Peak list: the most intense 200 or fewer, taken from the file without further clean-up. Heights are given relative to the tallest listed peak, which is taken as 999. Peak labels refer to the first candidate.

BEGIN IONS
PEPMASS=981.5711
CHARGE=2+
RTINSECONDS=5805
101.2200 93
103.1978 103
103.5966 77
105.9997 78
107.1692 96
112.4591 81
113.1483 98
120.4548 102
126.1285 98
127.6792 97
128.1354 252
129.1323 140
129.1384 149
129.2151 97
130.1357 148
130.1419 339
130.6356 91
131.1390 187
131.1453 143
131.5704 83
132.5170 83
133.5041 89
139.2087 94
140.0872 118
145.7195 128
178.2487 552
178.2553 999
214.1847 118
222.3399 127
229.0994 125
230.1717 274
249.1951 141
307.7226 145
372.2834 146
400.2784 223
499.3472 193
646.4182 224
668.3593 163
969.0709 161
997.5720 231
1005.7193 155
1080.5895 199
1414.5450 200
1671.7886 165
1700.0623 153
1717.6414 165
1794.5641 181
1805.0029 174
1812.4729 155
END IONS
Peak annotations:
1080.5895 → y8
400.2784 → b2 +[TMT6plex]-GI
499.3472 → b3 +V
646.4182 → b4 +F
997.5720 → b7 +HVD
372.2834 → a2
230.1717 → tag ion
126.1285 → reporter ion
128.1354 → reporter ion
129.1323 → reporter ion
129.1384 → reporter ion
130.1357 → reporter ion
130.1419 → reporter ion
131.1390 → reporter ion
131.1453 → reporter ion
Plausible peptides: {"[TMT6plex]-GIVFHVDAVQSFGK[TMT6plex]": "fairly confident"}
PTMs: a TMT 6/10/11-plex tag on the N-terminus and a TMT 6/10/11-plex tag on K14; Chemical formula: C86[13C]8H146N20[15N]2O23; Bond coverage: 5 of 13; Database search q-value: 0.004; Species: Desulfitobacterium hafniense; Residues whose order the peaks leave open: G1-I2, H5-V6, A8-K14

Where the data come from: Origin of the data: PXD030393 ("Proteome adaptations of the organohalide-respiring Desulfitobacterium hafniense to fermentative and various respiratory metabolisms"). Organism(s): Desulfitobacterium hafniense DCB-2. Sample details: strain: DCB-2; material: cells; extract: OFF-Gel peptide fraction; fraction: 09. The peptides result from digestion with trypsin. Measured on Orbitrap Fusion Lumos (HCD).